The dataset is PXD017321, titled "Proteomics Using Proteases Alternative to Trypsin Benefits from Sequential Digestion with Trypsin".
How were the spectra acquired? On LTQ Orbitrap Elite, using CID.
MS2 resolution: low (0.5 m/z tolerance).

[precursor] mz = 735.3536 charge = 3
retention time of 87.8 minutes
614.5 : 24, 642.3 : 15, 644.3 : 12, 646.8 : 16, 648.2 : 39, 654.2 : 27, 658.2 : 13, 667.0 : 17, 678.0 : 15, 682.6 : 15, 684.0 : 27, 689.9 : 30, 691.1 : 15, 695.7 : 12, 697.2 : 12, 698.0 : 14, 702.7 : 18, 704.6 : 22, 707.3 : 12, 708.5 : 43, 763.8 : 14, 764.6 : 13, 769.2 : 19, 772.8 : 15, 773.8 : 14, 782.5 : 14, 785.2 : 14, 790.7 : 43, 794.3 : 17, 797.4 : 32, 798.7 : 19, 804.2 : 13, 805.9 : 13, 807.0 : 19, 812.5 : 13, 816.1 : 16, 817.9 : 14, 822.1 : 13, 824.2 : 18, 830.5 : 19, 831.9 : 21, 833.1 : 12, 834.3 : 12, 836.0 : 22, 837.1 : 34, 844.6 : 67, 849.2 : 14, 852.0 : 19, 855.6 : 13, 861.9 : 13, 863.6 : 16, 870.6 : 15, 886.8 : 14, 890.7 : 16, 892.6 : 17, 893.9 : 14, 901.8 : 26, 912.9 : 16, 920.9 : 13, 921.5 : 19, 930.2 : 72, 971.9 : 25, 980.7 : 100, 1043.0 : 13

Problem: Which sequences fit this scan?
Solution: DETGNGSQTSPFKTAIHALET (0.99)

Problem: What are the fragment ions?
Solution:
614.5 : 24 n/a, 642.3 : 15 n/a, 644.3 : 12 n/a, 646.8 : 16 n/a, 648.2 : 39 n/a, 654.2 : 27 n/a, 658.2 : 13 n/a, 667.0 : 17 n/a, 678.0 : 15 n/a, 682.6 : 15 n/a, 684.0 : 27 n/a, 689.9 : 30 n/a, 691.1 : 15 n/a, 695.7 : 12 n/a, 697.2 : 12 n/a, 698.0 : 14 n/a, 702.7 : 18 n/a, 704.6 : 22 n/a, 707.3 : 12 n/a, 708.5 : 43 y13++, 763.8 : 14 n/a, 764.6 : 13 n/a, 769.2 : 19 n/a, 772.8 : 15 n/a, 773.8 : 14 n/a, 782.5 : 14 n/a, 785.2 : 14 n/a, 790.7 : 43 n/a, 794.3 : 17 n/a, 797.4 : 32 n/a, 798.7 : 19 n/a, 804.2 : 13 n/a, 805.9 : 13 n/a, 807.0 : 19 n/a, 812.5 : 13 n/a, 816.1 : 16 y15++, 817.9 : 14 b16++, 822.1 : 13 n/a, 824.2 : 18 n/a, 830.5 : 19 n/a, 831.9 : 21 n/a, 833.1 : 12 n/a, 834.3 : 12 n/a, 836.0 : 22 n/a, 837.1 : 34 n/a, 844.6 : 67 y16++, 849.2 : 14 n/a, 852.0 : 19 n/a, 855.6 : 13 y8, 861.9 : 13 n/a, 863.6 : 16 n/a, 870.6 : 15 n/a, 886.8 : 14 n/a, 890.7 : 16 n/a, 892.6 : 17 n/a, 893.9 : 14 n/a, 901.8 : 26 y17++, 912.9 : 16 n/a, 920.9 : 13 n/a, 921.5 : 19 n/a, 930.2 : 72 y18++, 971.9 : 25 n/a, 980.7 : 100 y19++, 1043.0 : 13 b20++

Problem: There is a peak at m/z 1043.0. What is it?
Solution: m/z 1043.0 is identified as b20++, representing the first 20 residues (DETGNGSQTSPFKTAIHALE), charge 2+.

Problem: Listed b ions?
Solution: b16 and b20.

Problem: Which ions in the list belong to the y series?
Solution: y8, y13, y15, y16, y17, y18 and y19.

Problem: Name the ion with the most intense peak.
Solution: The peak at m/z 980.7 is y19++: the last 19 residues (TGNGSQTSPFKTAIHALET), charge 2+.